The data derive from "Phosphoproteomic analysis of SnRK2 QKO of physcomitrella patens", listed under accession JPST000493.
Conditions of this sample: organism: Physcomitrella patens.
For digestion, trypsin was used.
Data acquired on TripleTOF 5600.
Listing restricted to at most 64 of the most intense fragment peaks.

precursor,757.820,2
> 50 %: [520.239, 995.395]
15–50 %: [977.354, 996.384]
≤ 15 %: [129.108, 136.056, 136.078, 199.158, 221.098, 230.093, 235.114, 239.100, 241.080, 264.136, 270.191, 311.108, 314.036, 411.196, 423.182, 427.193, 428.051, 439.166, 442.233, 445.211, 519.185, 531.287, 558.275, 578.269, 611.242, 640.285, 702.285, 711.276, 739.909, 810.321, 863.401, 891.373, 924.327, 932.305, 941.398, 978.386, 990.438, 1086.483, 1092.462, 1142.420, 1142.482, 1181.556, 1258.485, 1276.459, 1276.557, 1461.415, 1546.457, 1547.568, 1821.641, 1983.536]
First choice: M(+15.99)YQGGAGGEGAPPSYG
ID confidence: low
Runners-up: none in contention
Measured neutral mass: 1513.625 Da
Peak assignments: 520.239 y5, 995.395 b11, 423.182 y4, 445.211 int(PPSY), 439.166 b3, 891.373 y10, 1092.462 b12, 311.108 b2, 136.078 imm Y, 239.100 y2